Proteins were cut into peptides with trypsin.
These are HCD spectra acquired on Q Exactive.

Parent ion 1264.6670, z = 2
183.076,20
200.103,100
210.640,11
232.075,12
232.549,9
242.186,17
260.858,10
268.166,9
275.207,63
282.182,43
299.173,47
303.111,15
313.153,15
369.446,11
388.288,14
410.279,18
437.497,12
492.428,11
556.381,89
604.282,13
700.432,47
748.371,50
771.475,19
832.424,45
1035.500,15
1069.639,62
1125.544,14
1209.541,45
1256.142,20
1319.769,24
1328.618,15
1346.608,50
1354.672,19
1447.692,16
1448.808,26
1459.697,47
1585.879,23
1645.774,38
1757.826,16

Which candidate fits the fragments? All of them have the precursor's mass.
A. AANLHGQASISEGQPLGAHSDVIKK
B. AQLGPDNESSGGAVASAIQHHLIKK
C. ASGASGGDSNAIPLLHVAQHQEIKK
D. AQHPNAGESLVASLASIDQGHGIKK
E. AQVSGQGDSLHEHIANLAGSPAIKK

AQVSGQGDSLHEHIANLAGSPAIKK (E). Match counts for b and y ions: 2 for A, 3 for B, 2 for C, 3 for D and 16 for E.

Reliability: 0.99
Explained peaks:
ion	m/z
b2	200.10
y5	556.38
y2	275.21
y11	1069.64
b13	1346.61
y7	700.43
b14	1459.70
b3	299.17
b12	1209.54
internal PAI	282.18
y14	1448.81
y13	1319.77
y15	1585.88
b2-NH3	183.08
prec-NH3 2+	1256.14
y8	771.48
internal PAIK	410.28
internal IK	242.19
b17	1757.83
b21 2+	1035.50
b13-H2O	1328.62
internal AGSP	313.15
y3	388.29